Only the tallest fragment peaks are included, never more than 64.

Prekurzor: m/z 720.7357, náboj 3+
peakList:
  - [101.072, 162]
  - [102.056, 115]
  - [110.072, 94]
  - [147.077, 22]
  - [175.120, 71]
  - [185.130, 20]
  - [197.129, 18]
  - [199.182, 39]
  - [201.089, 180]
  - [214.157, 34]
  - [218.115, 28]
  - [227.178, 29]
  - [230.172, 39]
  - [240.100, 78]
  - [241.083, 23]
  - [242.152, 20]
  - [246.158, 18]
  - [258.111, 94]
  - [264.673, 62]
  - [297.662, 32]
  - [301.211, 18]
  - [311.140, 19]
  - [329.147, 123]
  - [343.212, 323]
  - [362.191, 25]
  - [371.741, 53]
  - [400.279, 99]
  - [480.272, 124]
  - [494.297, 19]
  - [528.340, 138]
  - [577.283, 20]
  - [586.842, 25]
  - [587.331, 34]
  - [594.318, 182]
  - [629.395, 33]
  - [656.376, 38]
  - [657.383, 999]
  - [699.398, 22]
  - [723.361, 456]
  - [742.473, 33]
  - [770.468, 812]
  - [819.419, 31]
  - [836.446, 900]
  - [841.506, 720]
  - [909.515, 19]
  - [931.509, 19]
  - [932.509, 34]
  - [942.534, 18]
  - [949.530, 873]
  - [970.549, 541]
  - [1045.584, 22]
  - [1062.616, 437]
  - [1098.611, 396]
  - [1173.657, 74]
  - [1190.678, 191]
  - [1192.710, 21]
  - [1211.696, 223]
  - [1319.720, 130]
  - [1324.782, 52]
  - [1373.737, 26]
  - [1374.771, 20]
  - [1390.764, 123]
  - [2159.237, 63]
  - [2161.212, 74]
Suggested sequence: (tmt)-AVQEIAEQLLLENHPAR
Match confidence: almost certain
Mods: a TMT 6/10/11-plex tag on the N-terminus
Monoisotopic mass: 2159.1902 Da
Precursor error: -2.3 ppm
Backbone bonds with an ion: 16 of 16
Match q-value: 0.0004
Species: Mus musculus
Measured neutral mass: 2159.185 Da
Peaks accounted for:
- y(1), 175.120
- y(2), 246.158
- y(3), 343.212
- y(4), 480.272
- y(5), 594.318
- y(5)^2, 297.662
- y(6), 723.361
- y(7), 836.446
- y(8), 949.530
- y(9), 1062.616
- y(10), 1190.678
- y(11), 1319.720
- y(12), 1390.764
- b(1), 301.211
- b(2), 400.279
- b(3), 528.340
- b(4), 657.383
- b(5), 770.468
- b(6), 841.506
- b(7), 970.549
- b(8), 1098.611
- b(9), 1211.696
- b(10), 1324.782
- b(14)^2, 909.515
- y(7)-17, 819.419
- y(8)-17, 932.509
- y(9)-17, 1045.584
- y(10)-17, 1173.657
- y(10)-18^2, 586.842
- y(10)-17^2, 587.331
- y(12)-17, 1373.737
- a(5), 742.473
- int. IA, 185.130
- int. LL-28, 199.182
- int. AE, 201.089
- int. QL-28, 214.157
- int. LL, 227.178
- int. QE-18, 240.100
- int. QL, 242.152
- int. QE, 258.111
- int. AEQ-18, 311.140
- int. AEQ, 329.147
- Imm-Q, 101.072
- Imm-E, 102.056
- Imm-H, 110.072
- whole tag, 230.172

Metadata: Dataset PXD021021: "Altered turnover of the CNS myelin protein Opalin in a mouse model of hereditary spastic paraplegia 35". Taxon: Mus musculus. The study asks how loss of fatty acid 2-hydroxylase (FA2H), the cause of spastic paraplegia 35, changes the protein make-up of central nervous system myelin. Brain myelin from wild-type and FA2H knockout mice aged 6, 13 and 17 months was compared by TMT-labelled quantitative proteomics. Proteolysis: trypsin. The measurements were made on LTQ Orbitrap Velos. Fragment m/z values are singly charged equivalents where a charge could be assigned, and as recorded otherwise.